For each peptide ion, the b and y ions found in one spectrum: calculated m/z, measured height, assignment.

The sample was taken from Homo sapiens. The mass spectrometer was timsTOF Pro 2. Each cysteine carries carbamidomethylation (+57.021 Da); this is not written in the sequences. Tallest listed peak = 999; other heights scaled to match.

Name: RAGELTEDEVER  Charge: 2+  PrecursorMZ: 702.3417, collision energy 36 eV
304.1616 | 403 y2
403.2299 | 236 y3
414.2096 | 302 b4
527.2936 | 294 b5
532.2725 | 999 y4
628.3413 | 192 b6
647.2995 | 494 y5
757.3839 | 181 b7
776.3421 | 176 y6
872.4108 | 845 b8
877.3898 | 494 y7
990.4738 | 173 y8
1001.4534 | 478 b9
1100.5219 | 69 b10
1176.5378 | 135 y10
1229.5645 | 252 b11
1247.5750 | 241 y11

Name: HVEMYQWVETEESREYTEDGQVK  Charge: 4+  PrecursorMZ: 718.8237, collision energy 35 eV
431.2613 | 419 y4
497.2177 | 234 b4
546.2882 | 379 y5
612.7964 | 500 y10²⁺
660.2810 | 427 b5
675.3308 | 443 y6
776.3785 | 467 y7
785.3550 | 500 y13²⁺
788.3396 | 999 b6
835.8788 | 532 y14²⁺
900.4001 | 395 y15²⁺
949.9343 | 387 y16²⁺
974.4189 | 741 b7
1042.9740 | 387 y17²⁺
1073.4873 | 338 b8

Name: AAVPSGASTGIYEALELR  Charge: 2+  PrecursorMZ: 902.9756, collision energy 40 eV
242.1499 | 265 b3
288.2030 | 211 y2
339.2027 | 298 b4
417.2456 | 510 y3
426.2347 | 137 b5
483.2562 | 214 b6
530.3297 | 491 y4
554.2933 | 975 b7
601.3668 | 563 y5
641.3253 | 669 b8
730.4094 | 558 y6
742.3730 | 275 b9
799.3945 | 204 b10
893.4727 | 999 y7
912.4785 | 273 b11
1006.5568 | 454 y8
1063.5782 | 838 y9
1075.5419 | 166 b12
1164.6260 | 615 y10
1204.5845 | 77 b13
1251.6580 | 907 y11
1275.6216 | 79 b14
1322.6951 | 368 y12
1379.7166 | 304 y13
1388.7056 | 82 b15
1466.7485 | 241 y14
1517.7482 | 90 b16
1563.8013 | 433 y15
1630.8323 | 45 b17

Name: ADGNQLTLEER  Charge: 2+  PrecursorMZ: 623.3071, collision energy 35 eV
304.1616 | 352 y2
358.1357 | 190 b4
433.2041 | 999 y3
486.1943 | 162 b5
546.2882 | 654 y4
599.2784 | 345 b6
647.3359 | 492 y5
700.3260 | 422 b7
760.4199 | 753 y6
888.4785 | 500 y7
1059.5430 | 204 y9

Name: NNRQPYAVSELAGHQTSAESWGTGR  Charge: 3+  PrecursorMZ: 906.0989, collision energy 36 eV
390.2096 | 717 y4
472.2408 | 999 b8²⁺
663.3209 | 404 y6
769.3790 | 525 b14²⁺
843.8951 | 949 y16²⁺
950.4326 | 484 y9
962.9667 | 464 b18²⁺
1027.4879 | 545 b19²⁺
1030.5065 | 323 b9
1051.4803 | 494 y10
1071.0039 | 706 b20²⁺
1102.5220 | 787 y21²⁺
1179.5389 | 202 y11
1272.6332 | 91 b11
1373.6193 | 101 y13
1400.6917 | 323 b13
1444.6564 | 212 y14

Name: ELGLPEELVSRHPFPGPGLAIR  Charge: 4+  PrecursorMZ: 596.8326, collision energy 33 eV
288.2030 | 400 y2
390.7400 | 778 y8²⁺
626.3984 | 526 y6
683.4199 | 505 y7
702.8966 | 704 y13²⁺
752.4308 | 242 y14²⁺
780.4727 | 999 y8
873.4941 | 620 y16²⁺
927.5411 | 221 y9
938.0154 | 242 y17²⁺
986.5418 | 862 y18²⁺

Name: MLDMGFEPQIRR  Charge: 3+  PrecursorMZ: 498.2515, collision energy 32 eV
331.2201 | 523 y2
335.2114 | 999 y5²⁺
360.1588 | 442 b3
399.7327 | 610 y6²⁺
473.2669 | 530 y7²⁺
501.7776 | 550 y8²⁺
567.2979 | 691 y9²⁺
624.8113 | 516 y10²⁺
669.4155 | 295 y5
681.3533 | 476 y11²⁺
798.4581 | 677 y6
1002.5479 | 362 y8
1248.6154 | 134 y10

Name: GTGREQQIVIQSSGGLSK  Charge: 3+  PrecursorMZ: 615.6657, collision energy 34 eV
234.1448 | 819 y2
379.1830 | 791 b7²⁺
435.7250 | 631 b8²⁺
461.2718 | 479 y5
485.2592 | 62 b9²⁺
501.2416 | 506 b5
548.3038 | 624 y6
629.3002 | 680 b6
635.3359 | 187 y7
757.3588 | 250 b7
763.3945 | 902 y8
870.4428 | 680 b8
876.4785 | 500 y9
969.5112 | 603 b9
975.5469 | 999 y10
1082.5953 | 326 b10